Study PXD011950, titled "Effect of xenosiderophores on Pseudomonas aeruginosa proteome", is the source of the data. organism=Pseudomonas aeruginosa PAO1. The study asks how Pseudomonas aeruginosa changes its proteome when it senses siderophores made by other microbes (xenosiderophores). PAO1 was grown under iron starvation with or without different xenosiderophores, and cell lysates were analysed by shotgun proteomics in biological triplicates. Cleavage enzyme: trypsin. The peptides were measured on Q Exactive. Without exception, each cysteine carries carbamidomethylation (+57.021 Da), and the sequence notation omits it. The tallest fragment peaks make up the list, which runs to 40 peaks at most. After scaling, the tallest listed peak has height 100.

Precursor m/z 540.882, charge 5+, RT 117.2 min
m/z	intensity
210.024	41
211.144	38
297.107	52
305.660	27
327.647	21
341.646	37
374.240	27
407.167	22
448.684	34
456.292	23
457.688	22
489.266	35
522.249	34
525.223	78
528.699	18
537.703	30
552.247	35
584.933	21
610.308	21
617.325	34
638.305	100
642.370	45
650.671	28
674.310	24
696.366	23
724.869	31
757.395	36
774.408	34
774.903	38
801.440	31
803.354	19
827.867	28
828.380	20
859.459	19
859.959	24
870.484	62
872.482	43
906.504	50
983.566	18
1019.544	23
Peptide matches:
- MGHAGAIISGGKGTADEKFAALQDAGVK (confidence 90%)
Modifications: none
Molecular formula: C116H190N34O38S
Monoisotopic mass: 2699.3701 Da
Intensity explained: 33%
Cleavages seen: 10 of 27
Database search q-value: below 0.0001
Protein: Succinate--CoA ligase [ADP-forming] subunit alpha (sucD, Q51567)
Position in protein: 245-272
Protein's organism: Pseudomonas aeruginosa
Neutral mass: 2699.374 Da
Order not fixed by the main ion series: M1-A6, S9-A15, D16-K18, A21-L22, A25-K28
Assigned peaks: y4 (374.240), y5 (489.266), b6 (525.223), b19^3 (610.308), y6 (617.325), b7 (638.305), y20^3 (650.671), y13^2 (696.366), y8 (801.440), y9 (872.482), y10 (1019.544)